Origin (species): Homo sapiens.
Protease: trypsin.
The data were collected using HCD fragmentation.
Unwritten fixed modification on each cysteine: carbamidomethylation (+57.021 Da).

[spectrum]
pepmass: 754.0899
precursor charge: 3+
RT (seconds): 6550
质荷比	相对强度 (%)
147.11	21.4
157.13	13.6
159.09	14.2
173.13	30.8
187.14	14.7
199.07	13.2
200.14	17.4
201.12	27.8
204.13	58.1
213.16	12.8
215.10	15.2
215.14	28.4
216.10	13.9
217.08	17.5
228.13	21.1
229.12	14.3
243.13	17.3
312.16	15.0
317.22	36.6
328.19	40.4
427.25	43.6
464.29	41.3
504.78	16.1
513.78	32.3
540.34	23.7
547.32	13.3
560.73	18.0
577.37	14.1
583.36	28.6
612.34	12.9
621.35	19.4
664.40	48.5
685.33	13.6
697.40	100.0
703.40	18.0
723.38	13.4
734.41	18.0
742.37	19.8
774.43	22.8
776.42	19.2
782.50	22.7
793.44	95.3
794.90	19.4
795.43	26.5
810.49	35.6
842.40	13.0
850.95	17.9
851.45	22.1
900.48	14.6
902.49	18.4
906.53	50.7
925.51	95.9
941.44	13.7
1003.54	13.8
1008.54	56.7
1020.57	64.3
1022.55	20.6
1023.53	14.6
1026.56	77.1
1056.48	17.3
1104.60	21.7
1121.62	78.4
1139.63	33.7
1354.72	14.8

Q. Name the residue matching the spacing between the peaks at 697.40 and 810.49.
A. The step is 113.09; leucine or isoleucine (L/I) has residue mass 113.08 and matches it.

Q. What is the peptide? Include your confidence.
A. IRAIENIDTLTNLESLFLGK
Chance of being right: 99%

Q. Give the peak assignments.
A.
ion	m/z
y1	147.11
internal-SL-CO	173.13
internal-TL-CO	187.14
internal-DT-H2O	199.07
internal-NI-CO	200.14
internal-SL	201.12
y2	204.13
internal-TL	215.14
internal-TN	216.10
internal-DT	217.08
internal-NI	228.13
internal-ID	229.12
internal-IE	243.13
y3	317.22
y4	464.29
b9-H2O(2+)	504.78
b9(2+)	513.78
y5	577.37
b5	583.36
b11-NH3(2+)	612.34
y6	664.40
b6	697.40
b13(2+)	734.41
y7-NH3	776.42
y7	793.44
b7	810.49
y8	906.53
b8	925.51
y9-NH3	1003.54
b9-H2O	1008.54
y9	1020.57
b9	1026.56
y10-NH3	1104.60
y10	1121.62
b10	1139.63
b12	1354.72

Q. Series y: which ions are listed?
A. y1, y2, y3, y4, y5, y6, y7, y8, y9 and y10.

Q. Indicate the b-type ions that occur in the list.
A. b5, b6, b7, b8, b9, b10, b12 and b13.